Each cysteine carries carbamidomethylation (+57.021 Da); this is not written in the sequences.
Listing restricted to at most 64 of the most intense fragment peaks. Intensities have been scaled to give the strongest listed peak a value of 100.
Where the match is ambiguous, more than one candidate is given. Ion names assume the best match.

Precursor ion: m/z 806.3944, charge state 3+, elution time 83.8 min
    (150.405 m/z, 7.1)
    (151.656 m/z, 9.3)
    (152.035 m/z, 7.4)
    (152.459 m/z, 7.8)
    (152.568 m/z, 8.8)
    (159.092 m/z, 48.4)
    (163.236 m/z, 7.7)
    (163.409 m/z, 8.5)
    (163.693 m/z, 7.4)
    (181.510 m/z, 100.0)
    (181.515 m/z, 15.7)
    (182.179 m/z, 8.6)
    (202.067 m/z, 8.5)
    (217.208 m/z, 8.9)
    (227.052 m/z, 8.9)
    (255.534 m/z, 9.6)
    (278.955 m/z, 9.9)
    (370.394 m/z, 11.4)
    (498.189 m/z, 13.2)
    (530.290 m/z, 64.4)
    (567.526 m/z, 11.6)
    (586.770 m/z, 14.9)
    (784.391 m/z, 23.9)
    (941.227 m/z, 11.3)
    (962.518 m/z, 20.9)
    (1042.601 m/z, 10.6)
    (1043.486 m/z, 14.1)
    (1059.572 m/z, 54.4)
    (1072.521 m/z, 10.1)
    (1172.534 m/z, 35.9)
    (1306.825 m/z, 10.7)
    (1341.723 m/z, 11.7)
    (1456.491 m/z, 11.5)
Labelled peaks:
ion	m/z
imm. W	159.092
y9++	530.290
b7	784.391
y8	962.518
b9	1043.486
y9	1059.572
b10	1172.534
ID: MPEIEALMQEWPPEVETFLK (probable, 90%)
Mods: none
Elemental formula: C111H169N23O33S2
Explained intensity: 43%
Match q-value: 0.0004
Source protein: Intraflagellar transport protein 46 (IFT46, A2T2X4)
Location: 243-262
Observed mass: 2416.161 Da
Stretches of unproven order: M1-L7, M8-Q9, P13-K20

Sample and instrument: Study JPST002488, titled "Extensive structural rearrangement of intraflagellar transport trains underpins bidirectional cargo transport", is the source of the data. organism=Chlamydomonas reinhardtii. Sample conditions: strain: CC-4422 (dhc1b-3, mt+); genotype: dhc1b-3 temperature-sensitive dynein-2 heavy chain mutant; material: cilia; treatment: 34 °C for 10 hours, in situ DSSO cross-linking; medium: Tris-acetate-phosphate (TAP); extract: DSSO cross-linked peptides, size exclusion chromatography fraction; fraction: SEC A4. The digesting enzyme was trypsin. The experiment used Orbitrap Eclipse as its mass spectrometer.